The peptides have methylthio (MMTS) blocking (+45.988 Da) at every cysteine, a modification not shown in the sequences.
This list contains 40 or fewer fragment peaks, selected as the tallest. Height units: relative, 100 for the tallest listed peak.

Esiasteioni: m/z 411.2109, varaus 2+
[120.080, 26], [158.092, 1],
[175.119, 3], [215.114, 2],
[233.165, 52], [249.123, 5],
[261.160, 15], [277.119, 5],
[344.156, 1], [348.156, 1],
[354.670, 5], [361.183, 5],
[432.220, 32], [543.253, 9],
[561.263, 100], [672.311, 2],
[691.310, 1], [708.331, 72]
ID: IFEAEGR, 0.99
Organism: Heligmosomoides polygyrus; Order taken from the database: E5-G6
What each peak is: 120.08 Imm-F, 158.09 y1-NH3, 175.12 y1, 215.11 y2-NH3, 233.17 a2, 249.12 internal FE-CO, 261.16 b2, 277.12 internal FE, 344.16 y3-NH3, 348.16 internal FEA, 354.67 y6²⁺, 361.18 y3, 432.22 y4, 543.25 y5-H2O, 561.26 y5, 691.31 y6-NH3, 708.33 y6

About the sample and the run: Sample organism: Heligmosomoides polygyrus bakeri. L4 larvae collected 6 days post infection, cultured in vitro by sex; excretory-secretory proteins trypsin digested; LC-MS/MS on LTQ Orbitrap Elite (HCD); Mascot search against NCBInr Nematoda. The digestion used trypsin. Instrument for these spectra: LTQ Orbitrap Elite.